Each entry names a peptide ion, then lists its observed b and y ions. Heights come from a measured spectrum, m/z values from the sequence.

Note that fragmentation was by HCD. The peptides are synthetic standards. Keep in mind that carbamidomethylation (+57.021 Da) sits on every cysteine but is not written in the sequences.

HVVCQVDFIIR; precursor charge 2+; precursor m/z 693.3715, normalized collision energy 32
175.119	7	y_1
237.135	48	b_2
288.203	2	y_2
336.203	9	b_3
496.234	2	b_4
525.774	2	y_8(2+)
548.355	19	y_4
624.292	2	b_5
663.382	6	y_5
723.361	2	b_6
762.451	5	y_6
838.388	3	b_7
890.509	8	y_7
985.456	2	b_8
1050.540	32	y_8
1098.540	2	b_9
1149.609	100	y_9
1248.677	22	y_10

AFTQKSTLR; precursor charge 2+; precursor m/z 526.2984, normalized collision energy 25
175.119	11	y_1
219.113	27	b_2
288.203	2	y_2
320.160	12	b_3
366.722	7	y_6(2+)
389.251	7	y_3
417.246	100	y_7(2+)
448.219	5	b_4
476.283	49	y_4
490.780	26	y_8(2+)
576.314	2	b_5
604.378	38	y_5
663.346	4	b_6
732.436	23	y_6
833.484	40	y_7
877.478	4	b_8

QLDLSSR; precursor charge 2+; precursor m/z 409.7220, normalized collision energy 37
175.119	100	y_1
242.150	2	b_2
262.151	21	y_2
349.183	81	y_3
462.267	70	y_4
557.293	9	b_5
577.294	81	y_5
690.378	10	y_6

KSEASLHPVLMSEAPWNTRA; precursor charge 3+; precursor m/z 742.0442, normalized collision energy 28
216.134	5	b_2
246.156	2	y_2
345.177	3	b_3
347.204	3	y_3
372.693	32	y_6(2+)
377.198	23	b_7(2+)
408.212	8	y_7(2+)
425.725	10	b_8(2+)
475.259	56	b_9(2+)
531.801	60	b_10(2+)
597.321	22	b_11(2+)
616.330	11	b_6
640.837	10	b_12(2+)
647.326	9	y_5
705.358	14	b_13(2+)
736.372	39	y_13(2+)
740.877	23	b_14(2+)
744.379	100	y_6
753.389	57	b_7
804.901	2	y_14(2+)
815.416	33	y_7
944.458	16	y_8
949.510	5	b_9
1004.999	2	y_18(2+)
1031.490	34	y_9
1048.515	11	y_19(2+)
1062.594	4	b_10
1162.531	20	y_10
1193.635	5	b_11
1275.615	17	y_11
1471.736	3	y_13

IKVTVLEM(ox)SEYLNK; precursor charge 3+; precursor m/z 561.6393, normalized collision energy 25
147.113	17	y_1
242.186	27	b_2
261.156	37	y_2
269.155	1	y_4(2+)
327.731	4	b_6(2+)
341.255	10	b_3
374.240	23	y_3
377.193	4	y_6(2+)
392.252	14	b_7(2+)
442.302	13	b_4
450.710	38	y_7(2+)
465.770	15	b_8(2+)
509.286	4	b_9(2+)
515.232	18	y_8(2+)
537.303	58	y_4
541.371	54	b_5
571.774	30	y_9(2+)
573.807	6	b_10(2+)
621.308	11	y_10(2+)
654.455	35	b_6
655.339	4	b_11(2+)
666.346	31	y_5
671.832	4	y_11(2+)
721.366	8	y_12(2+)
753.378	100	y_6
768.903	1	b_13(2+)
783.497	30	b_7
785.413	17	y_13(2+)
900.413	42	y_7
930.533	6	b_8
1017.565	1	b_9
1029.456	21	y_8
1142.540	7	y_9
1146.608	3	b_10
1241.608	3	y_10
1309.671	3	b_11

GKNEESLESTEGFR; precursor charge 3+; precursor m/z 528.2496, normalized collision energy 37
175.119	29	y_1
186.124	17	b_2
300.167	4	b_3
322.187	8	y_2
323.146	2	b_6(2+)
348.669	1	y_6(2+)
379.209	96	y_3
429.209	7	b_4
508.251	71	y_4
558.252	9	b_5
609.299	46	y_5
642.291	1	y_11(2+)
645.284	22	b_6
696.331	100	y_6
758.368	13	b_7
825.374	42	y_7
887.411	3	b_8
938.458	3	y_8

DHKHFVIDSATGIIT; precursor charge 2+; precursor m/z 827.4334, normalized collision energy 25
120.066	1	y_1
233.150	10	y_2
253.093	5	b_2
381.188	2	b_3
504.303	1	y_5
575.786	3	b_10(2+)
626.309	7	b_11(2+)
654.820	49	b_12(2+)
662.372	2	y_7
665.315	3	b_5
711.362	100	b_13(2+)
764.384	5	b_6
767.904	61	b_14(2+)
769.920	4	y_14(2+)
777.399	1	y_8
877.468	6	b_7
890.483	1	y_9
992.495	5	b_8
1150.564	3	b_10
1251.612	3	b_11
1273.679	1	y_12
1308.633	6	b_12
1421.717	9	b_13

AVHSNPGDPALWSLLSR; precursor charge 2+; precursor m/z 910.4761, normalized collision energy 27
175.119	4	y_1
262.151	6	y_2
308.172	53	b_3
375.235	5	y_3
395.204	29	b_4
488.319	2	y_4
509.247	52	b_5
575.351	10	y_5
606.299	4	b_6
656.356	4	y_12(2+)
663.321	2	b_7
713.378	1	y_13(2+)
778.348	41	b_8
825.423	56	y_15(2+)
874.515	3	y_7
874.958	4	y_16(2+)
1042.604	100	y_9
1059.522	5	b_11
1157.631	5	y_10
1214.653	8	y_11
1245.601	4	b_12
1311.706	87	y_12
1425.749	21	y_13
1512.781	25	y_14

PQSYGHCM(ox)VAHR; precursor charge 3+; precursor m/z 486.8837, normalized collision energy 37
175.119	100	y_1
226.119	40	b_2
312.178	32	y_2
313.151	5	b_3
335.651	9	b_6(2+)
383.215	60	y_3
395.178	5	y_6(2+)
415.666	9	b_7(2+)
463.708	23	y_7(2+)
482.283	47	y_4
492.219	20	y_8(2+)
573.750	13	y_9(2+)
617.266	15	y_10(2+)
629.319	15	y_5
670.294	9	b_6
789.349	29	y_6
926.408	4	y_7
983.430	4	y_8

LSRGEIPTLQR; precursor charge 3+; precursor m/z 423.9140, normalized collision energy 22
175.119	2	y_1
208.634	1	y_3(2+)
272.148	5	b_5(2+)
303.178	6	y_2
307.685	100	y_5(2+)
328.690	8	b_6(2+)
364.227	1	y_6(2+)
377.216	7	b_7(2+)
416.262	17	y_3
427.740	3	b_8(2+)
517.309	25	y_4
543.289	48	b_5
578.825	4	y_10(2+)
614.362	50	y_5
656.373	59	b_6
854.473	1	b_8

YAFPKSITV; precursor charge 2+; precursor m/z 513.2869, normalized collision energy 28
118.086	21	y_1
219.134	28	y_2
235.108	78	b_2
322.703	6	y_6(2+)
382.176	8	b_3
396.237	16	y_7(2+)
454.747	2	b_8(2+)
547.345	9	y_5
644.398	100	y_6
694.356	5	b_6
791.466	59	y_7
807.440	19	b_7
862.503	19	y_8
908.488	16	b_8

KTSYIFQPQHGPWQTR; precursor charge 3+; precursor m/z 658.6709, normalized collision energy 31
175.119	10	y_1
230.150	11	b_2
276.167	5	y_2
370.703	2	b_6(2+)
372.693	1	y_6(2+)
404.225	5	y_3
441.222	34	y_7(2+)
480.245	6	b_4
553.778	59	y_9(2+)
590.305	5	y_4
593.329	21	b_5
615.817	5	b_10(2+)
617.807	5	y_10(2+)
644.328	8	b_11(2+)
687.357	41	y_5
691.342	30	y_11(2+)
740.398	16	b_6
744.379	99	y_6
747.884	24	y_12(2+)
829.415	17	y_13(2+)
868.456	27	b_7
872.931	53	y_14(2+)
881.438	61	y_7
923.455	65	y_15(2+)
1009.496	10	y_8
1093.568	14	b_9
1106.549	100	y_9
1234.608	12	y_10
1381.676	11	y_11